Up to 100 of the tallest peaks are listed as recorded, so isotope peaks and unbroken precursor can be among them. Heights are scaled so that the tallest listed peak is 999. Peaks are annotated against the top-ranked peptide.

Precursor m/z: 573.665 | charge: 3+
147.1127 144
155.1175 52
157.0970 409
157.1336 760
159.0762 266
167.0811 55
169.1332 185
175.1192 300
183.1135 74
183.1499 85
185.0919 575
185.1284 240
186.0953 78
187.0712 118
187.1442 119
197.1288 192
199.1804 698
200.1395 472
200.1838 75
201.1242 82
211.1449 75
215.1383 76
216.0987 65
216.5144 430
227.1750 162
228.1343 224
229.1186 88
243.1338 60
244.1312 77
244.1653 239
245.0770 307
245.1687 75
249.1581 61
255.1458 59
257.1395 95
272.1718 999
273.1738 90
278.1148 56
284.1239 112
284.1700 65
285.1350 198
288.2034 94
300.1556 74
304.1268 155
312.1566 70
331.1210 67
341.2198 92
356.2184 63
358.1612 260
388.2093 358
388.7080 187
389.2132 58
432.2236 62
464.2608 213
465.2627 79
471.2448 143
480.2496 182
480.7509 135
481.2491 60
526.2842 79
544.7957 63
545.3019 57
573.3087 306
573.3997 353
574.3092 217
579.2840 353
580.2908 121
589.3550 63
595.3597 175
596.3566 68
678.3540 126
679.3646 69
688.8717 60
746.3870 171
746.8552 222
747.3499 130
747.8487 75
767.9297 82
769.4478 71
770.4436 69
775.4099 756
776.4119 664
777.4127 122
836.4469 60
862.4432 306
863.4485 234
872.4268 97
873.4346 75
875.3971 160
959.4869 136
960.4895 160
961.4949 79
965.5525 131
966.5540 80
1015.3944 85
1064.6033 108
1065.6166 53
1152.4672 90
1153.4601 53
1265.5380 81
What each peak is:
- 147.1127: y1
- 157.1336: a2
- 185.1284: b2
- 284.1700: y2
- 300.1556: b3
- 589.3550: y10^2+
- 595.3597: y5
- 767.9297: y13^2+
- 965.5525: y8
- 966.5540: y8 13C
- 1064.6033: y9
Likeliest peptide: ALDEILVNQKPTLHK (fairly confident)
Explained intensity: 11%
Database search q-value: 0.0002
Residues whose order the peaks leave open: A1-L2, E4-I5, N8-K10, P11-L13
Further peaks fit a co-eluting peptide: DAPSPVDAAFR [z=2] - y1 175.1192, b2 187.0712, b3 284.1239, y4 464.2608, y5 579.2840, y6 678.3540, y7 775.4099, y8 862.4432, y9 959.4869

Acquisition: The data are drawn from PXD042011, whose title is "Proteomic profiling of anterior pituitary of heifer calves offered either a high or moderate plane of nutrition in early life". Species of origin: Bos taurus. Sample details: material: anterior pituitary; time: 21 weeks of age. The enzyme used for digestion was trypsin. The spectra come from Q Exactive HF, and fragmentation was by HCD.